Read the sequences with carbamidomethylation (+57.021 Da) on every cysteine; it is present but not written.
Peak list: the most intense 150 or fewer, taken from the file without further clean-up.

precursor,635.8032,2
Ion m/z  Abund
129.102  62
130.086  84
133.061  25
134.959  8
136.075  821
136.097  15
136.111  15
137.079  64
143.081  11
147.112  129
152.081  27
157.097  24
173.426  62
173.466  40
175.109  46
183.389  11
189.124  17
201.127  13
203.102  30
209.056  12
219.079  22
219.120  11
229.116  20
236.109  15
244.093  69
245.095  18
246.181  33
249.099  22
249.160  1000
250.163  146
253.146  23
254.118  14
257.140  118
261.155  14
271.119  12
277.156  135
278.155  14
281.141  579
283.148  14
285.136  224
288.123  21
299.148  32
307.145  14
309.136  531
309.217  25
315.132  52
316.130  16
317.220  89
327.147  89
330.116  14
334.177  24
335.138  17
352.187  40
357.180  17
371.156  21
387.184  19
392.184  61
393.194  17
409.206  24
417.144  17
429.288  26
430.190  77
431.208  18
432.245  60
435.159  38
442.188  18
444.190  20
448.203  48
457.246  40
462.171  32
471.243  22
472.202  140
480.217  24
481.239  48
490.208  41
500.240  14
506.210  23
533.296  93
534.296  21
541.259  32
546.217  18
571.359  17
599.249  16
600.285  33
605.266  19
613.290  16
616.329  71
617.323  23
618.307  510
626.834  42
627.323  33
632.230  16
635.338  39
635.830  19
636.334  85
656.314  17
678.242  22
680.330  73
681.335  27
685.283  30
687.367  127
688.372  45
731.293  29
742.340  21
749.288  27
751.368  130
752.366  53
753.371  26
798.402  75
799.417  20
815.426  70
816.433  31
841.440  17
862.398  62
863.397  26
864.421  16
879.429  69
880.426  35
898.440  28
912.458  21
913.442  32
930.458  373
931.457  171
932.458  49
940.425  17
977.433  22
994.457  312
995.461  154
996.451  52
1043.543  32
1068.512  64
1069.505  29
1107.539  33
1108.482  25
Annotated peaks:
* 147.11 = y1 +K
* 246.18 = y2 +V
* 317.22 = y3 +A
* 432.25 = y4 +D
* 533.30 = y5 +T
* 680.33 = y6 +M[Oxidation]
* 751.37 = y7 +A
* 879.43 = y8 +Q
* 994.46 = y9 +D
* 1107.54 = y10 +I
* 277.16 = b2 +YI
* 392.18 = b3 +D
* 129.10 = y1-H2O
* 130.09 = y1-NH3
* 616.33 = y6-CH4SO
* 687.37 = y7-CH4SO
* 815.43 = y8-CH4SO
* 862.40 = y8-NH3
* 431.21 = y8-H2O 2+
* 930.46 = y9-CH4SO
* 977.43 = y9-NH3
* 1043.54 = y10-CH4SO
* 249.16 = a2
* 315.13 = int DQA
* 357.18 = int IDQ
* 435.16 = int AM[Oxidation]TD
* 136.08 = imm Y
* 137.08 = imm Y isotope
* 250.16 = a2 isotope
* 534.30 = y5 isotope
* 681.34 = y6 isotope
* 688.37 = y7-CH4SO isotope
* 752.37 = y7 isotope
* 753.37 = y7 2nd isotope
* 816.43 = y8-CH4SO isotope
* 863.40 = y8-NH3 isotope
* 880.43 = y8 isotope
* 931.46 = y9-CH4SO isotope
* 932.46 = y9-CH4SO 2nd isotope
* 995.46 = y9 isotope
Likeliest peptide: YIDQAM[Oxidation]TDAVK [0.99]
Mods: oxidation on M6
Precursor mass error: +0.6 ppm
Share of listed intensity explained: 52%
Cleavages seen: 10 of 10
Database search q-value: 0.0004
Protein match: L-serine ammonia-lyase (sdaA, D5RCJ4)
Residues: 164-174
Species: Fusobacterium nucleatum
Observed mass: 1269.592 Da
Order taken from the database: none

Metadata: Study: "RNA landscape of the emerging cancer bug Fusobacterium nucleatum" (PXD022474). Taxonomy: Fusobacterium nucleatum subsp. nucleatum ATCC 23726. The sample: strain: ATCC 23726. Enzyme: trypsin. Spectra from Orbitrap Fusion, fragmentation method HCD.